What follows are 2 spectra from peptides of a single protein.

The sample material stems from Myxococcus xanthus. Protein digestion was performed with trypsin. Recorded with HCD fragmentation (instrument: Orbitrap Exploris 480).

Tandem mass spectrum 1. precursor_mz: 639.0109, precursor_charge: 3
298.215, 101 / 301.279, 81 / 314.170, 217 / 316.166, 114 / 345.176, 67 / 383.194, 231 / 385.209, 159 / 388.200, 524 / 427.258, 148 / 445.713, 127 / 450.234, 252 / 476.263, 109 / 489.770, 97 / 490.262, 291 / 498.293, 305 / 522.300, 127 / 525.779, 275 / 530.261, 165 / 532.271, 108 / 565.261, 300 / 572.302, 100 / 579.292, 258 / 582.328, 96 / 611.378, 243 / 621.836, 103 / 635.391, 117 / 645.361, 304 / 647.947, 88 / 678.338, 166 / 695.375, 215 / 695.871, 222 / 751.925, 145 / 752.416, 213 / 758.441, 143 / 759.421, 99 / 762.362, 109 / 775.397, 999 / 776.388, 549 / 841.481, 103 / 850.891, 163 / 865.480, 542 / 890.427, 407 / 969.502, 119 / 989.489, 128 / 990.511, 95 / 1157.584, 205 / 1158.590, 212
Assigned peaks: 450.234 y4, 565.261 y5 +D, 678.338 y6 +L, 775.397 y7 +P, 388.200 y7++, 890.427 y8 +D, 445.713 y8++, 989.489 y9 +V, 1157.584 y11 +PA, 579.292 y11++, 314.170 b3 +IAE, 427.258 b4 +L, 498.293 b5 +A, 611.378 b6 +I, 758.441 b7 +F, 298.215 int LAI, 316.166 int FPA, 383.194 int PAVD, 385.209 int AELA, 1158.590 y11 13C
Top hit: IAELAIFPAVDPLDSTSR (confidence 0.99)

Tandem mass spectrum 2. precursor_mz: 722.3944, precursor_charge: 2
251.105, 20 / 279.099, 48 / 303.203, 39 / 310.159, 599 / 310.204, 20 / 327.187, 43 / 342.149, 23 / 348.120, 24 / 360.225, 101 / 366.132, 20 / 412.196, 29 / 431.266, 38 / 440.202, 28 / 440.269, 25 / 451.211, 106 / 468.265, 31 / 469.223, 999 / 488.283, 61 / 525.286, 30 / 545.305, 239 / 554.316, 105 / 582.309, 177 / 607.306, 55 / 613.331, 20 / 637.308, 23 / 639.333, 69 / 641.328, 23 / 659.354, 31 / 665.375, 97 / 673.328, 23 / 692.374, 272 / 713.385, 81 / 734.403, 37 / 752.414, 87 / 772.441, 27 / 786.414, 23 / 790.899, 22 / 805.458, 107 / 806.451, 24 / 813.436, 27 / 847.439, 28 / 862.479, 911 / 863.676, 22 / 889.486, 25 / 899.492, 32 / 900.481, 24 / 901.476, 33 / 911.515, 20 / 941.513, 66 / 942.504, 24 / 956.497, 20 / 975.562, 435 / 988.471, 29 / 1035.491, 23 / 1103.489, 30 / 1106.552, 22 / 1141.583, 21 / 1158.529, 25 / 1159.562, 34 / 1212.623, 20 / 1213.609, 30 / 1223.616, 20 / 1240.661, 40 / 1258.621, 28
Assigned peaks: 303.203 y3 +VGK, 360.225 y4 +G, 431.266 y5 +A, 488.283 y6 +G, 545.305 y7 +G, 692.374 y8 +F, 805.458 y9 +L, 862.479 y10 +G, 975.562 y11 +I, 665.375 y12++ +K[Biotin], 469.223 b3 +GGK[Biotin], 582.309 b4 +I, 639.333 b5 +G, 752.414 b6 +L, 956.497 b8 +FG, 1141.583 b11 +GAG, 1240.661 b12 +V, 451.211 b3-H2O, 734.403 b6-H2O, 1223.616 b12-NH3, 554.316 a4, 713.385 precursor-H2O++, 440.269 int K[Biotin]I-CO, 468.265 int K[Biotin]I, 525.286 int GK[Biotin]I
Top hit: GGK[Biotin]IGLFGGAGVGK (confidence 0.90)

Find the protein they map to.
ATP synthase subunit beta (atpD, Q1CX36).

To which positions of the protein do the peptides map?
GGKIGLFGGAGVGK (153-166), IAELAIFPAVDPLDSTSR (344-361).

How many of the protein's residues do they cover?
Sequence coverage: 32/481 residues, 7%.